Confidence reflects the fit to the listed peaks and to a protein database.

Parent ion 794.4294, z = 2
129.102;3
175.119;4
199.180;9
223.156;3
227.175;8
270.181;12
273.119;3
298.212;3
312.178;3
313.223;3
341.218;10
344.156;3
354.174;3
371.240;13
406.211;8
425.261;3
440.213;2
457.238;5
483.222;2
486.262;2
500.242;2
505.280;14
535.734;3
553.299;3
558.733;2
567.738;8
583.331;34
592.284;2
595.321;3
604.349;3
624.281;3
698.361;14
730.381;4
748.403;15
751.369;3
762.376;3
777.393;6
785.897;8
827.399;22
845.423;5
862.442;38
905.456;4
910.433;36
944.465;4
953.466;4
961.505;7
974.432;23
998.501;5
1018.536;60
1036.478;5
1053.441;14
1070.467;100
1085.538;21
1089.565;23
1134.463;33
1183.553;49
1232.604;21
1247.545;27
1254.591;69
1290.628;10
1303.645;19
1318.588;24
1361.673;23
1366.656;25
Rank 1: LIASNAGVNGSVVMQK (0.99)
Monoisotopic mass: 1586.8450 Da
Precursor mass error: -0.5 ppm
Explained intensity: 27%
Bonds covered: 10 of 15
Protein: Uncharacterized protein (PPAR00522_LOCUS17685, A0A7S0VJG3)
Protein positions: 490-505
Fragment ions:
ion	m/z
y3	406.211
y4	505.280
y5	604.349
y7	748.403
y8	862.442
y9	961.505
y10	1018.536
y11	1089.565
y13	1290.628
y14	1361.673
b2	227.175
b3	298.212
y1-H2O	129.102
y7-H2O	730.381
y8-NH3	845.423
b6-NH3	553.299
a2	199.180
int(ASN)	273.119
int(ASNA)	344.156
Likely interfering peptide: GVIALC(+57.02)M(+15.99)EDGTLHR (2+, m/z 794.39): y1 175.119, b3 270.181, y2 312.178, b4 341.218, y3 425.261, y5 583.331, y6 698.361, y7 827.399, y8 974.432, y9 1134.463, y10 1247.545, y11 1318.588

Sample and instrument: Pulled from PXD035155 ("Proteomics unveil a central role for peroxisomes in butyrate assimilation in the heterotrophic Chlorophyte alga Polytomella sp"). The material is from Polytomella sp. SAG 198.80. Experimental condition: strain: SAG 198.80; material: cells; medium: HBP medium with butyrate (1 gC/L); time: exponential growth phase. The proteins underwent trypsin digestion. The data come from Q Exactive HF.